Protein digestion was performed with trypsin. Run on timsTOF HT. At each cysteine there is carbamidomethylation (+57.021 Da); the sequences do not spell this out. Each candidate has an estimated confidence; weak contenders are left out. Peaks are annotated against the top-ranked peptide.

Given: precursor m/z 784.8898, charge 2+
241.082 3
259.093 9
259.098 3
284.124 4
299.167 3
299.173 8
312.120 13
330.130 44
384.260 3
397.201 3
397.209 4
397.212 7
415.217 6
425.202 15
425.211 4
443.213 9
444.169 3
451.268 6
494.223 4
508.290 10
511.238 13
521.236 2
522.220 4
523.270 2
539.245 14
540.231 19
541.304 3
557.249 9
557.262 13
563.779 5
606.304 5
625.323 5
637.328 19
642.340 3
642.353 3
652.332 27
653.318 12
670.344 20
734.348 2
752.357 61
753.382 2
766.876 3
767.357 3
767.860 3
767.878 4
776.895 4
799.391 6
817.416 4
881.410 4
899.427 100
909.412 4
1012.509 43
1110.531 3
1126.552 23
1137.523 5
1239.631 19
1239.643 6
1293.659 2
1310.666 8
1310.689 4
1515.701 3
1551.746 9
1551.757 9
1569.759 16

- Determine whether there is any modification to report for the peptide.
  No reportable modification.

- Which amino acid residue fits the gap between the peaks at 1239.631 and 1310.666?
  Between the peaks lies a gap of 71.035, matching alanine (A), for which the residue mass is 71.037.

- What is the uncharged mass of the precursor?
  In daltons, 1567.765, from (m/z − 1.00728) × 2.

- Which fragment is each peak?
  451.268 y3 +YIR; 508.290 y4 +G; 637.328 y5 +E; 752.357 y6 +D; 899.427 y7 +F; 1012.509 y8 +L; 1126.552 y9 +N; 563.779 y9^2; 1239.631 y10 +L; 1310.666 y11 +A; 259.093 b2 +EE; 330.130 b3 +A; 443.213 b4 +L; 557.262 b5 +N; 670.344 b6 +L; 817.416 b7 +F; 734.348 y6-18; 881.410 y7-18; 1293.659 y11-17; 241.082 b2-18; 312.120 b3-18; 425.202 b4-18; 539.245 b5-18; 540.231 b5-17; 652.332 b6-18; 653.318 b6-17; 799.391 b7-18; 415.217 a4; 299.173 int(ALN)

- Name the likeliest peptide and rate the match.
  EEALNLFDEGYIR
Confidence in the match: 99%

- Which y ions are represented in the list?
  y3, y4, y5, y6, y7, y8, y9, y10 and y11.

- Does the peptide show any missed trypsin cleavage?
  Missed cleavages: none.

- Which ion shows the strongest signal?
  Identity of m/z 899.427: y7 - the last 7 residues (FDEGYIR), charge 1+.